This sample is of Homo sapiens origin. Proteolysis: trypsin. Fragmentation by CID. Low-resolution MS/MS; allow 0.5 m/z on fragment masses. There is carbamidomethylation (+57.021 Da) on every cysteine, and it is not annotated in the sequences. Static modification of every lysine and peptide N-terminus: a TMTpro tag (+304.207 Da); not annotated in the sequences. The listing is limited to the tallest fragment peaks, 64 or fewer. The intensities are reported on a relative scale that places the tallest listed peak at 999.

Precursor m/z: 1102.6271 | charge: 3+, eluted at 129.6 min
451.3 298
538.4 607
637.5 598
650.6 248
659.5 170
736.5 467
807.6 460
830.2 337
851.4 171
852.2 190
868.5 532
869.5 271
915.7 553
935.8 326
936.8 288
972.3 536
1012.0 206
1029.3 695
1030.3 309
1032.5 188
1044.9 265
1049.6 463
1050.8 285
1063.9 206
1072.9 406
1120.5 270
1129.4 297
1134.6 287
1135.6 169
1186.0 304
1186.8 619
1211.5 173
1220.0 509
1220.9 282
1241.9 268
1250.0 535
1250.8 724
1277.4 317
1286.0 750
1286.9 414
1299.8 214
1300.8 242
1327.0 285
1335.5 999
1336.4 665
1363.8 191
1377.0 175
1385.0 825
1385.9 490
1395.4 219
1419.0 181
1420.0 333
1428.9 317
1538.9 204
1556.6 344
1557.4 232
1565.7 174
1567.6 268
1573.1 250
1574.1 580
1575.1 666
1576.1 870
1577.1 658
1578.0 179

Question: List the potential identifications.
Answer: YTALDKWTNQLNSLNQAVVSK, 99%

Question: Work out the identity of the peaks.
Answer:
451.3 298 y1
538.4 607 y2
637.5 598 y3
650.6 248 ?
659.5 170 ?
736.5 467 y4
807.6 460 y5
830.2 337 ?
851.4 171 ?
852.2 190 ?
868.5 532 b5
869.5 271 b5+i
915.7 553 b10^2
935.8 326 y6
936.8 288 ?
972.3 536 b11^2
1012.0 206 ?
1029.3 695 b12^2
1030.3 309 ?
1032.5 188 ?
1044.9 265 ?
1049.6 463 y7
1050.8 285 y7+i
1063.9 206 ?
1072.9 406 b13^2
1120.5 270 ?
1129.4 297 b14^2
1134.6 287 ?
1135.6 169 ?
1186.0 304 b15^2
1186.8 619 ?
1211.5 173 ?
1220.0 509 y16^2
1220.9 282 ?
1241.9 268 ?
1250.0 535 ?
1250.8 724 ?
1277.4 317 y17^2
1286.0 750 b17^2
1286.9 414 ?
1299.8 214 ?
1300.8 242 b6
1327.0 285 ?
1335.5 999 b18^2
1336.4 665 ?
1363.8 191 y10
1377.0 175 ?
1385.0 825 b19^2
1385.9 490 ?
1395.4 219 ?
1419.0 181 ?
1420.0 333 y20^2
1428.9 317 ?
1538.9 204 ?
1556.6 344 ?
1557.4 232 ?
1565.7 174 ?
1567.6 268 ?
1573.1 250 ?
1574.1 580 ?
1575.1 666 ?
1576.1 870 ?
1577.1 658 ?
1578.0 179 ?

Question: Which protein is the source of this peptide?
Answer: COP9 signalosome complex subunit 2 (COPS2, P61201), residues 421 to 441.